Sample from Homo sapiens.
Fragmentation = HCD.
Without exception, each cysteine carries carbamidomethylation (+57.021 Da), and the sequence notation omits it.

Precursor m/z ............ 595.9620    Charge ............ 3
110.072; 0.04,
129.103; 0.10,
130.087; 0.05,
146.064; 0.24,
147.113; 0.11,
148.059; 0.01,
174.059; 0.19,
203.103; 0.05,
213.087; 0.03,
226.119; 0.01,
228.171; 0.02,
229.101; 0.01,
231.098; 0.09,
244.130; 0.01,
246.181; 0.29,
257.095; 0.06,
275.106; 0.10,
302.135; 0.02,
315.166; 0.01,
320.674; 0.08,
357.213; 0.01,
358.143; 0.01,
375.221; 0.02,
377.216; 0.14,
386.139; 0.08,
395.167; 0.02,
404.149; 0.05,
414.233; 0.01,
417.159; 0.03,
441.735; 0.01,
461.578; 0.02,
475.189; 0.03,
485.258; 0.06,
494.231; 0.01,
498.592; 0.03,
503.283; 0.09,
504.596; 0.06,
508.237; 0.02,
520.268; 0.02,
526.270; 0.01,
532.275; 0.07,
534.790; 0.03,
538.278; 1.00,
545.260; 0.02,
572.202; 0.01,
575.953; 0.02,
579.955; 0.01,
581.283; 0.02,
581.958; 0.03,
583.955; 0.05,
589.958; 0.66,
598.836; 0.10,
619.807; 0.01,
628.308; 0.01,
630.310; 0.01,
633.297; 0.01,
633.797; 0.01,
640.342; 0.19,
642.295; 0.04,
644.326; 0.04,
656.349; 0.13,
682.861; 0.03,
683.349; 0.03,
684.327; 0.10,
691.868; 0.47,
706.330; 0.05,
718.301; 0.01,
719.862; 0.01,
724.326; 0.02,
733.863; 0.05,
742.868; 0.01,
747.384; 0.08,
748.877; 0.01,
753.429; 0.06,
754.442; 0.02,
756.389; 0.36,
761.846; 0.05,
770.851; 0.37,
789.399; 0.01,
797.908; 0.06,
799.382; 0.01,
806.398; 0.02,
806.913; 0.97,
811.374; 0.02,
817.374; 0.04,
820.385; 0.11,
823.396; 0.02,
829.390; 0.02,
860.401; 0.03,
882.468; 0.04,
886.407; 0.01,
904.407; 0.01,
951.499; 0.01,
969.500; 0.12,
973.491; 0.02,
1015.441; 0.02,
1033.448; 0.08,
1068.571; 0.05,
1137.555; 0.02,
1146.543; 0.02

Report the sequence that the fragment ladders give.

Precursor at m/z 595.9620 and 3+, hence neutral mass 1784.864 Da.

y ions in order from the C-terminus, measured from water plus a proton (19.018):
y1 147.113: +128.095 = K
y2 246.181: +99.068 = V
y3 375.221: +129.040 = E
y4 503.283: +128.062 = Q
y5 640.342: +137.059 = H
y6 753.429: +113.087 = L/I
y7 882.468: +129.039 = E
y8 969.500: +87.032 = S
y9 1068.571: +99.071 = V
Final y -> MH+: 717.30 = a gap, left open

b ions, from the N-terminus, starting at a proton (1.007):
b1 174.059: +173.052 = M with the terminal +42.01
b2 275.106: +101.047 = T
b3 404.149: +129.043 = E
b4 475.189: +71.040 = A
b6 718.301: +243.112 = maybe D + K, or G + W; order not shown
b7 817.374: +99.073 = V
b8 904.407: +87.033 = S
b9 1033.448: +129.041 = E
b10 1146.543: +113.095 = L/I

Partial sequence: [Acetyl]-MTEA[243.112]VSELHQEVK. I and L are not distinguished.

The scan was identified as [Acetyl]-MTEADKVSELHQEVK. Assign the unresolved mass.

243.112 = DK (calculated 243.122)
Its calculated mass is 1784.861 Da, and the precursor gives 1784.864.

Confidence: 99%
Interpreted peaks: y1+ +K (147.11) | y2+ +V (246.18) | y3+ +E (375.22) | y4+ +Q (503.28) | y5+ +H (640.34) | y5++ (320.67) | y6+ +L (753.43) | y6++ (377.22) | y7+ +E (882.47) | y7++ (441.74) | y8+ +S (969.50) | y8++ (485.26) | y9+ +V (1068.57) | y9++ (534.79) | y10++ +K (598.84) | y11++ +D (656.35) | y12++ +A (691.87) | y12+++ (461.58) | y13++ +E (756.39) | y13+++ (504.60) | y14++ +T (806.91) | y14+++ (538.28) | b1+ +[Acetyl]-M (174.06) | b2+ +T (275.11) | b3+ +E (404.15) | b4+ +A (475.19) | b6+ +DK (718.30) | b7+ +V (817.37) | b8+ +S (904.41) | b9+ +E (1033.45) | b10+ +L (1146.54) | b11++ +H (642.30) | b12++ +Q (706.33) | b13++ +E (770.85) | b14++ +V (820.39) | y1-H2O+ (129.10) | y1-NH3+ (130.09) | y2-H2O+ (228.17) | y3-H2O+ (357.21) | y9-NH3++ (526.27) | y12-H2O++ (682.86) | y12-NH3++ (683.35) | y13-H2O++ (747.38) | y14-H2O++ (797.91) | b2-H2O+ (257.10) | b3-H2O+ (386.14) | b5-H2O+ (572.20) | b9-H2O+ (1015.44) | b11-H2O++ (633.30) | b13-H2O++ (761.85) | b14-H2O++ (811.37) | a1+ (146.06) | precursor-H2O+++ (589.96) | TE-CO internal (203.10) | TE-H2O internal (213.09) | TE internal (231.10) | DK internal (244.13) | TEA internal (302.14) | ADK internal (315.17) | HQE internal (395.17) | ADKV internal (414.23) | TEAD internal (417.16) | imm H (110.07) | b11-H2O++ isotope (633.80)